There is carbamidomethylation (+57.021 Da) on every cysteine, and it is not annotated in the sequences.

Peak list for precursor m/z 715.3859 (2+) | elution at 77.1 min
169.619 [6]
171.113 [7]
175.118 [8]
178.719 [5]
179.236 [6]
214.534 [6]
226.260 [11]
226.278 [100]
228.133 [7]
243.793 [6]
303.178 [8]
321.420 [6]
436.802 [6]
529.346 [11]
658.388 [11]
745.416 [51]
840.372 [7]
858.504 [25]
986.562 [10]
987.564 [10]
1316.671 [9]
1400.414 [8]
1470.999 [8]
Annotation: 175.118 [y1 +R], 303.178 [y2 +Q], 529.346 [y4 +LI], 658.388 [y5 +E], 745.416 [y6 +S], 858.504 [y7 +I], 986.562 [y8 +Q], 1316.671 [y12], 171.113 [b2 +LG], 228.133 [b3 +G], 987.564 [y8 M+1]
Putative IDs:
1. LGGSEQISELIQR (0.99)
Calculated monoisotopic mass: 1428.7573 Da
Precursor mass error: -0.0 ppm
Bond coverage: 10 of 12
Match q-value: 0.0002
Precursor neutral mass: 1428.757 Da

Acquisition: Species listed for the study: Synechocystis sp. PCC 6803 and Chlamydomonas reinhardtii. The peptides come from proteins digested with trypsin. Fragmented by HCD.